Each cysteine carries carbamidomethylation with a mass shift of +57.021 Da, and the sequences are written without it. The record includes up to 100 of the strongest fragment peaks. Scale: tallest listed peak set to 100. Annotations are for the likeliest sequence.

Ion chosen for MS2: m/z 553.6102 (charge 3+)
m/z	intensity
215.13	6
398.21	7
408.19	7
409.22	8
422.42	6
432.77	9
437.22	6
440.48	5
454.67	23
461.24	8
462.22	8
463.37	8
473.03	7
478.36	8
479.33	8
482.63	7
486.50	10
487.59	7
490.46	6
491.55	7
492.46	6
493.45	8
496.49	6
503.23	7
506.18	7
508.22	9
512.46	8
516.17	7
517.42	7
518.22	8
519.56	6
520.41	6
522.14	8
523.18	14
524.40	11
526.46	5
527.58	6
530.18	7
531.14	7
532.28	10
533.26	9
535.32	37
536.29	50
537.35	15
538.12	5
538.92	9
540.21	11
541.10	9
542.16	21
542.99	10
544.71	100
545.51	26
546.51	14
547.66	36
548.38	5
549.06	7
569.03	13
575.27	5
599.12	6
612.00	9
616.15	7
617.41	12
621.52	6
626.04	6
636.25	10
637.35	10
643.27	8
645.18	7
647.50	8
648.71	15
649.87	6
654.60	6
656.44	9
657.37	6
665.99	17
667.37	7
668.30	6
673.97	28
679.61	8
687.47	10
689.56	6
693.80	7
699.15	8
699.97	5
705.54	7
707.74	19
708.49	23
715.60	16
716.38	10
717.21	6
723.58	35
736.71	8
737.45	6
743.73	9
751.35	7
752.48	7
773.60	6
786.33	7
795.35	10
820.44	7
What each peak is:
y3+: 409.22
y7++: 432.77
b8++: 454.67
y4+: 523.18
b5-H2O+: 535.32
b5-NH3+: 536.29
b5-NH3+ M+1: 537.35
y9-H2O++: 544.71
precursor-H2O+++: 547.66
b10++: 569.03
y5+: 636.25
y6+: 751.35
b7+: 795.35
Sequences that fit:
#1 HTVQSLEIDLNSM(+15.99)R (good, 90%)
Mods: oxidation on M13 | Chemical formula: C68H115N21O25S | Residues the ladder does not order: H1-E7, S12-R14

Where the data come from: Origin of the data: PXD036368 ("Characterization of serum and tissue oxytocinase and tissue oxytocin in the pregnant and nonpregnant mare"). Sampled organism(s): Equus caballus. The protein sample was treated with trypsin for digestion. Spectra from Orbitrap Fusion. Fragment m/z values are accurate only to about 0.5.